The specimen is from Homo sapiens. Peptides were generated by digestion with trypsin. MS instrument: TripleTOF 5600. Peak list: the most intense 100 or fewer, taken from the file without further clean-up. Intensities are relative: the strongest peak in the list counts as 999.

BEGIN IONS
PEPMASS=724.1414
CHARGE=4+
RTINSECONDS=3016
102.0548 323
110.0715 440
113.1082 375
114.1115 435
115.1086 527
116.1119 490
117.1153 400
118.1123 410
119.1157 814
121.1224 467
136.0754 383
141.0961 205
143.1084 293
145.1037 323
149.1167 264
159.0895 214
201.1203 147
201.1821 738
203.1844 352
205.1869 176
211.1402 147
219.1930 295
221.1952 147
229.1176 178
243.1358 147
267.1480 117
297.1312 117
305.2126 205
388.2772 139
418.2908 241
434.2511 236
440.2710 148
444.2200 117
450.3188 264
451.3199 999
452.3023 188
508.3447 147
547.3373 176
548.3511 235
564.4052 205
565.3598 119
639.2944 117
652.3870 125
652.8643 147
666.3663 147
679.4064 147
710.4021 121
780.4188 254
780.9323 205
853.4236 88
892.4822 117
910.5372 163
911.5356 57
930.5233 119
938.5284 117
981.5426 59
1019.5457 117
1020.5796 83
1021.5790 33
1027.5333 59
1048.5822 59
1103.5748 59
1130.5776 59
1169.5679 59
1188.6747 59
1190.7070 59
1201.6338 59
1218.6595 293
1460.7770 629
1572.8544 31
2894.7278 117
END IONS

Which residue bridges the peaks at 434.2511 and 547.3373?
The difference is 113.0862, which corresponds to leucine or isoleucine (L/I), residue mass 113.0841.

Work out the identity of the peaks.
102.0548 is imm. E | 110.0715 is imm. H | 113.1082 is reporter | 114.1115 is reporter | 115.1086 is reporter | 116.1119 is reporter | 117.1153 is reporter | 118.1123 is reporter | 119.1157 is reporter | 121.1224 is reporter | 136.0754 is imm. Y | 305.2126 is cleaved tag | 434.2511 is b1 | 451.3199 is y1 | 547.3373 is b2 | 565.3598 is y2 | 666.3663 is b9++ | 679.4064 is y3 | 710.4021 is b3 | 780.4188 is b11++ | 892.4822 is b13-H2O++ | 1027.5333 is y16-NH3++ | 1201.6338 is b8-NH3 | 1218.6595 is b8 | 1460.7770 is b10

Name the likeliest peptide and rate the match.
[iTRAQ8plex]-ELYLSHNGIEVIEGLENNNK[iTRAQ8plex]
Estimated confidence: 99%
Next best: none

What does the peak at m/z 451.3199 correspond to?
The ion y1 accounts for m/z 451.3199: the last residue (K), charge 1+.

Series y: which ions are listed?
y1, y2 and y3.